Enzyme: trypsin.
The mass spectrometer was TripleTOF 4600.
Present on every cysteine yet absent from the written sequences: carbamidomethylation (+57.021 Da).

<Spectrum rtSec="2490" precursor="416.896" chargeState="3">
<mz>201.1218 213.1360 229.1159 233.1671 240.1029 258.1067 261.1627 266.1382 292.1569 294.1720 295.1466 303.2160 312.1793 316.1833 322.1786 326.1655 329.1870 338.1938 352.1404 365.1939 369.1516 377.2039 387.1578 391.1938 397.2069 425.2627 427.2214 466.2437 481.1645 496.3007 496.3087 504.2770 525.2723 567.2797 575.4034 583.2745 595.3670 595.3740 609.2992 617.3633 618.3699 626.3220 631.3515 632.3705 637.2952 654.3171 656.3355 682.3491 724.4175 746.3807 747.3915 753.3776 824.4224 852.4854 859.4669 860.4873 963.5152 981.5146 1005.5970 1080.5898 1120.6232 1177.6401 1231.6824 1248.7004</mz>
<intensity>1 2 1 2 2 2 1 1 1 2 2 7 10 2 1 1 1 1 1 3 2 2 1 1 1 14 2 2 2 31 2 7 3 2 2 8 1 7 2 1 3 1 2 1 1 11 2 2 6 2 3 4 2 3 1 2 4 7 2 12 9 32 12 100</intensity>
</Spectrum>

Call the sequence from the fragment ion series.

Precursor at m/z 416.896 and 3+, hence neutral mass 1247.666 Da.

Here is the y series, read from the C-terminus and starting from water plus a proton (19.018):
y2 312.1793: +293.1615 = a mass that would fit H + R
y3 425.2627: +113.0834 = L/I
y4 496.3007: +71.0380 = A
y5 595.3670: +99.0663 = V
y6 724.4175: +129.0505 = E
y7 852.4854: +128.0679 = Q
y8 981.5146: +129.0292 = E
y9 1080.5898: +99.0752 = V
y10 1177.6401: +97.0503 = P
Delta (MH+ - last y): 71.03 = A

b ladder (N-terminus first), start = proton (1.007):
b(n) 397.2069: +396.1996 = an unassigned stretch
b(n) 525.2723: +128.0654 = Q
b(n) 654.3171: +129.0448 = E
b(n) 753.3776: +99.0605 = V
b(n) 824.4224: +71.0448 = A
Between the last b ion and the whole peptide (MH+ - H2O): 406.24 = an unassigned stretch

What the steps support is APVEQEVAL{293.1615}; they leave the rest open. Mass does not tell L from I, so L stands for either.

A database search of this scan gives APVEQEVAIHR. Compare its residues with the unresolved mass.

HR accounts for the 293.1615 gap (calc. 293.160).
The whole peptide comes to 1247.662 Da, against 1247.666 measured.

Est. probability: 0.99
Matched peaks: y2 (312.1793) | y3 (425.2627) | y3²⁺ (213.1360) | y4 (496.3007) | y5 (595.3670) | y6 (724.4175) | y7 (852.4854) | y8 (981.5146) | y9 (1080.5898) | y10 (1177.6401) | b4 (397.2069) | b5 (525.2723) | b6 (654.3171) | b7 (753.3776) | b8 (824.4224) | y2-NH3 (295.1466) | y8-H2O (963.5152) | b6-NH3 (637.2952) | a6 (626.3220) | internal-PVEQE (583.2745) | internal-PVEQEV (682.3491)